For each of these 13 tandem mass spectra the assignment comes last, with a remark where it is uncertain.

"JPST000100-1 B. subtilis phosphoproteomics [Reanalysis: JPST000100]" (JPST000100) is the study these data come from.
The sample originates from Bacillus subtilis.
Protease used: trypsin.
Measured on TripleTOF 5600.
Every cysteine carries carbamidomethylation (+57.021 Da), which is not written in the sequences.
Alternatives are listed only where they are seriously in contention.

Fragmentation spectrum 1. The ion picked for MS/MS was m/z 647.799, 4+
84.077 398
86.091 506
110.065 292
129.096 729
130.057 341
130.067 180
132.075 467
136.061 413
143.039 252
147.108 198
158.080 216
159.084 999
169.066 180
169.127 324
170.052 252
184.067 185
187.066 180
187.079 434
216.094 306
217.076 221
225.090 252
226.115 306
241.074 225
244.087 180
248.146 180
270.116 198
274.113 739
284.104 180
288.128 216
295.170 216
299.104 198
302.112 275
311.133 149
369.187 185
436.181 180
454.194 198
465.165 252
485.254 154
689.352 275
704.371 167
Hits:
  DWPSEGTPVWEWDADKGEENIK, 60%
Neutral mass: 2587.167 Da
Peak labels: 689.352 is y(6), 302.112 is b(2) +DW, 284.104 is b(2)-H2O

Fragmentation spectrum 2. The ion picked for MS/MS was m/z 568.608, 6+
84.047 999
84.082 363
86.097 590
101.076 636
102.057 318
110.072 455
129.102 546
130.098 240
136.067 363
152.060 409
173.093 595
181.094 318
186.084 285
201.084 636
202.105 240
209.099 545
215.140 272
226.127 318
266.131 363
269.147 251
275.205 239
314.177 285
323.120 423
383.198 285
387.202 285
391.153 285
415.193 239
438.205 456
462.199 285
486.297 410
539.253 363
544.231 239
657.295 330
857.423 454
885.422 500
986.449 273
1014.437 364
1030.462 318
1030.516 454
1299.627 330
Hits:
  AEIENNLEREEVVQGQTTAHQPQEGDDNKK, 60%
Neutral mass: 3405.604 Da
Peak labels: 275.205 is y(2) +KK, 1030.462 is y(9), 201.084 is b(2) +AE, 314.177 is b(3) +I, 129.102 is y(1)-H2O, 539.253 is b(5)-H2O, 173.093 is a(2), 415.193 is int(ERE), 84.082 is imm(K-NH3), 86.097 is imm(L/I), 102.057 is imm(E), 110.072 is imm(H)

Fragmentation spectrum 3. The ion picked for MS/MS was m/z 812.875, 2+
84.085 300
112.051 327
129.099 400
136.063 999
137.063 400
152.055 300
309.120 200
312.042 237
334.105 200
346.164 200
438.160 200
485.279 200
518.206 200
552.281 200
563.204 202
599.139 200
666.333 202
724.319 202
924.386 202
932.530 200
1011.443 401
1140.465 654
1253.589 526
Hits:
  ENKLESEENTFER, 90%
Neutral mass: 1623.735 Da | Order not shown by the fragments: E1-K3, S6-E8, T10-R13
Peak labels: 552.281 is y(4), 666.333 is y(5) +N, 1011.443 is y(8) +SEE, 1140.465 is y(9) +E, 1253.589 is y(10) +L, 485.279 is b(4)

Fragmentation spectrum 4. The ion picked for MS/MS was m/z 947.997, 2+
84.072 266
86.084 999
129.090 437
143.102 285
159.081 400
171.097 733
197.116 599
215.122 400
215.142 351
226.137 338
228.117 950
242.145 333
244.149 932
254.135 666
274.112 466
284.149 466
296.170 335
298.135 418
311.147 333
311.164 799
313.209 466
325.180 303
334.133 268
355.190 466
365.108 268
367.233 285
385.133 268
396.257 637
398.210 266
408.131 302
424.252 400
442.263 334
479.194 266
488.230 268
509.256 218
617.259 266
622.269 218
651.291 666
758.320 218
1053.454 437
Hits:
  LGGLTITSVESWYDEPK, 90%
Neutral mass: 1893.979 Da | Order not shown by the fragments: L1-T5, I6-V9, E10-W12, D14-K17
Peak labels: 488.230 is y(4), 651.291 is y(5) +Y, 1053.454 is y(8) +ESW, 442.263 is b(5), 424.252 is b(5)-H2O

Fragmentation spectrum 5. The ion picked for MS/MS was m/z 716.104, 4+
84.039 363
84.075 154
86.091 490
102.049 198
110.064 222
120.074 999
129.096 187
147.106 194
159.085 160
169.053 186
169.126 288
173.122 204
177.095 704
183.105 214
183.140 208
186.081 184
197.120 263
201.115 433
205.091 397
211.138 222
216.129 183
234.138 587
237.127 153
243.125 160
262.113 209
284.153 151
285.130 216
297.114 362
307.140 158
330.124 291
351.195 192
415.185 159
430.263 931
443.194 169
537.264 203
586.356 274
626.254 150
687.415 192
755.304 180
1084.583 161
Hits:
  (pyro)-QGQENSEVTVDDIAM(ox)VVSSWTGVPVSK, 60%
Neutral mass: 2860.387 Da
Peak labels: 430.263 is y(4), 586.356 is y(6) +GV, 687.415 is y(7) +T, 297.114 is b(3) +(pyro)-QGQ

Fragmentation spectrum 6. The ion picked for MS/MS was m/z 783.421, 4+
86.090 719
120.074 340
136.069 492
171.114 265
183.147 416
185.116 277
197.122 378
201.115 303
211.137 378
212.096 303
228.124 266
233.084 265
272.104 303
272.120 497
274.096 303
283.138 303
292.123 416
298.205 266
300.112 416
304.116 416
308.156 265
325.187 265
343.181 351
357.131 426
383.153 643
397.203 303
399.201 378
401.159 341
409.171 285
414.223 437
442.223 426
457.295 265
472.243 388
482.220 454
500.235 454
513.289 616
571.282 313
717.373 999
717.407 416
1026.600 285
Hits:
  VAAEAAVTGDYQTALLAMTINPLVPSDTVAK, 60%
Neutral mass: 3129.655 Da
Peak labels: 717.373 is y(7), 1026.600 is y(10) +PLV, 171.114 is b(2) +VA, 442.223 is b(5) +AEA

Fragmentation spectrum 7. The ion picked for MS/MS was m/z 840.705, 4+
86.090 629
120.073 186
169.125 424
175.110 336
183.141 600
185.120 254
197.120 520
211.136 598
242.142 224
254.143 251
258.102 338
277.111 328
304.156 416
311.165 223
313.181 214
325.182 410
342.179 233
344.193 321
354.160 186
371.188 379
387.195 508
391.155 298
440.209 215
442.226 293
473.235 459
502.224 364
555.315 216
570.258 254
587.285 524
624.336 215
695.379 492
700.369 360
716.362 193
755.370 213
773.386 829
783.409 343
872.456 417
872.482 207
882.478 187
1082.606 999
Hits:
  IALQELSAPLIPVFENITVMPLVGTIDT(ph)ER, 60%
Neutral mass: 3358.791 Da
Peak labels: 304.156 is y(2) +ER, 555.315 is b(5), 387.195 is y(3)-H3PO4, 502.224 is y(4)-H3PO4, 716.362 is y(6)-H3PO4, 773.386 is y(7)-H3PO4, 872.456 is y(8)-H3PO4, 587.285 is int(PVFEN), 700.369 is int(PVFENI)

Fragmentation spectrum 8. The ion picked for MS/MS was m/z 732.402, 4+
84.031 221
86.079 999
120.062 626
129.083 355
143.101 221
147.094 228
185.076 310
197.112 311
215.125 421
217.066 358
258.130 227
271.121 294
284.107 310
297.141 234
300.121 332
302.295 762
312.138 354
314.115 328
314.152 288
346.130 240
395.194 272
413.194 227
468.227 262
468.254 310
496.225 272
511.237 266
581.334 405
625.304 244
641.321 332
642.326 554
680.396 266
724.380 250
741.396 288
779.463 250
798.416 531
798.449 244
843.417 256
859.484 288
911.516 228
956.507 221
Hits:
  KAEQANVGITFSEITLAESGTVVLFSSK, 90%
Neutral mass: 2925.579 Da | Order not shown by the fragments: K1-N6, I9-V22, F25-K28
Peak labels: 468.254 is y(4), 581.334 is y(5) +L, 680.396 is y(6) +V, 642.326 is b(6), 741.396 is b(7) +V, 798.416 is b(8) +G, 625.304 is b(6)-NH3

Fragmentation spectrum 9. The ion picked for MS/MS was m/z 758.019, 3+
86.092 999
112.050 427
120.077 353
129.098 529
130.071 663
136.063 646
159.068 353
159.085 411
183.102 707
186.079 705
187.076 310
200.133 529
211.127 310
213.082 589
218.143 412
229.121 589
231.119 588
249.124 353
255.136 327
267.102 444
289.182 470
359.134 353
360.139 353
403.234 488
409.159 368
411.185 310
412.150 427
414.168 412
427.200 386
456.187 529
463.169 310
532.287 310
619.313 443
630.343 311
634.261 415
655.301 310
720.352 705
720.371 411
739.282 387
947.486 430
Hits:
  EFTNCSWTDIANITSENAAK, 90%
Neutral mass: 2271.035 Da | Order not shown by the fragments: E1-S6, W7-A11, N12-I13, A18-K20
Peak labels: 289.182 is y(3) +AAK, 403.234 is y(4) +N, 532.287 is y(5) +E, 619.313 is y(6) +S, 720.352 is y(7) +T, 947.486 is y(9) +NI, 739.282 is b(6), 249.124 is a(2)

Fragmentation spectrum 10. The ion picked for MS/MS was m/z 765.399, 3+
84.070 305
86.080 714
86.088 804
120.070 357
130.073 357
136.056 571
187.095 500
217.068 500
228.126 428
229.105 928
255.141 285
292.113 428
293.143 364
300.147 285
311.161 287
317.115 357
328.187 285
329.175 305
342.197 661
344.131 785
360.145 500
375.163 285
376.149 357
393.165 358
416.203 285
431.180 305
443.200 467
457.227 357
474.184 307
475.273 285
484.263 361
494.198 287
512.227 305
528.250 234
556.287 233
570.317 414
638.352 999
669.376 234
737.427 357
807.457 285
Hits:
  IDLVDLMANVEGSEAVYQTVK, 90%
Neutral mass: 2293.175 Da | Order not shown by the fragments: I1-L3, V4-D5, M7-A15, Y17-K21
Peak labels: 638.352 is y(5), 737.427 is y(6) +V, 342.197 is b(3) +IDL, 556.287 is b(5) +VD, 669.376 is b(6) +L, 311.161 is y(5)-NH3++

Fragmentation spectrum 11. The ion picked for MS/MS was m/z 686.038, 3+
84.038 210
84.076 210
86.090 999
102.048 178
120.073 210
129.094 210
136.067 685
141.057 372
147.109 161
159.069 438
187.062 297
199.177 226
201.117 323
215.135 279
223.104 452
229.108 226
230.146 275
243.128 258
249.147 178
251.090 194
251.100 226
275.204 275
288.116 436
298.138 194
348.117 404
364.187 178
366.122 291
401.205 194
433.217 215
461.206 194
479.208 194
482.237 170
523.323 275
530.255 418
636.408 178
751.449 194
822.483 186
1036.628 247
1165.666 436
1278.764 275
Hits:
  GELDSYLIEITADIFTKK, 90%
Neutral mass: 2055.092 Da | Order not shown by the fragments: G1-L7, I10-T11, F15-T16
Peak labels: 275.204 is y(2) +KK, 523.323 is y(4) +FT, 636.408 is y(5) +I, 751.449 is y(6) +D, 822.483 is y(7) +A, 1036.628 is y(9) +IT, 1165.666 is y(10) +E, 1278.764 is y(11) +I

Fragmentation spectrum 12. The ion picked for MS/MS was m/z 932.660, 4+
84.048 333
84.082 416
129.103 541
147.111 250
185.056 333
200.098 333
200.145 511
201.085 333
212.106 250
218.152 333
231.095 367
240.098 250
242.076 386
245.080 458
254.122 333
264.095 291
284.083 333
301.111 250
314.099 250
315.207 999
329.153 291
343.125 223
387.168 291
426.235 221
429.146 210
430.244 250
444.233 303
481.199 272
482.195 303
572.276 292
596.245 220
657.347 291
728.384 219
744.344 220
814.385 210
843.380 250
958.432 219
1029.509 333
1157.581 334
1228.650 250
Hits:
  GS(ph)DESDDAKTEAQVQSTAEAGQDVAKEEQAQEPAK, 20%
  GSDESDDAKTEAQVQS(ph)TAEAGQDVAKEEQAQEPAK, 15%
  GSDESDDAKT(ph)EAQVQSTAEAGQDVAKEEQAQEPAK, 10%
  GSDESDDAKTEAQVQST(ph)AEAGQDVAKEEQAQEPAK, 5%
Positional isomers that this scan does not fully resolve.
Neutral mass: 3726.611 Da
Peak labels (best match): 147.111 is y(1) +K, 218.152 is y(2) +A, 315.207 is y(3) +P, 1157.581 is y(10), 814.385 is y(15)++, 129.103 is y(1)-H2O, 426.235 is y(4)-H2O, 242.076 is b(3)-H3PO4, 84.082 is imm(K-NH3)

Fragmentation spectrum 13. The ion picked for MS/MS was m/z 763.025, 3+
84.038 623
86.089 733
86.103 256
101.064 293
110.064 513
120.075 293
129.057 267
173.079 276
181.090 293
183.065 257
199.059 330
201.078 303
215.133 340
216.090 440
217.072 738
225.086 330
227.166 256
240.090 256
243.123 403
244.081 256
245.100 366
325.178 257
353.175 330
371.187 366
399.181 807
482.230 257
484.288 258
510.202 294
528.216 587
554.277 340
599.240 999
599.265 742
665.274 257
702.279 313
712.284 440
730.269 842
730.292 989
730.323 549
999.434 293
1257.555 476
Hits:
  HSSSEAMPTAEEIEQLIEAQS, 60%
Neutral mass: 2286.053 Da
Peak labels: 599.240 is b(6), 730.292 is b(7) +M, 999.434 is b(10) +PTA, 510.202 is b(5)-H2O, 712.284 is b(7)-H2O